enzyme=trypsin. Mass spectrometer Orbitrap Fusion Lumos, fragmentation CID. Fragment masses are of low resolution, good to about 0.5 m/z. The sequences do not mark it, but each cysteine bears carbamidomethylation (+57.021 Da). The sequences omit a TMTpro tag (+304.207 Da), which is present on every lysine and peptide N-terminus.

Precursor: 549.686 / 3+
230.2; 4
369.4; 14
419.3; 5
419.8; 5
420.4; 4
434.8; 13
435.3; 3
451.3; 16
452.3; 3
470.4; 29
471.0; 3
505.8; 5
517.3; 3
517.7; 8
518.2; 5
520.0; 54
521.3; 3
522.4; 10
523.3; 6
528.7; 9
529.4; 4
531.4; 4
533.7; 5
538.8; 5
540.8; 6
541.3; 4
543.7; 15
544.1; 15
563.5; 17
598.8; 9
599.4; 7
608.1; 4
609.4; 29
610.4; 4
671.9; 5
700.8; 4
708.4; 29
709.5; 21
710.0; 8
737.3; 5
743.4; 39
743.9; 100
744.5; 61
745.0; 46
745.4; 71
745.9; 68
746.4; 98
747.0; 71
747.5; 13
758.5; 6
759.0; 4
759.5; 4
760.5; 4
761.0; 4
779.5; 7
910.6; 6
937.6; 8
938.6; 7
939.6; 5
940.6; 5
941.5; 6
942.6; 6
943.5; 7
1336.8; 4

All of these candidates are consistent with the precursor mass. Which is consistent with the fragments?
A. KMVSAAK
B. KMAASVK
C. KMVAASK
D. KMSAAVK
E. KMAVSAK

E. Per candidate, the matched b and y ions number 9 for A, 11 for B, 10 for C, 7 for D and 14 for E.

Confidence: confident
Matched peaks: b4++ (520.0) | y3 (609.4) | b3++ (470.4) | y4 (708.4) | b5++ (563.5) | y1 (451.3) | p-H2O+++ (543.7) | b1++ (369.4) | b2++ (434.8) | y2 (522.4) | b6++ (598.8) | y5 (779.5) | y6 (910.6) | b1 (737.3) | y3 13C (610.4) | y1 13C (452.3)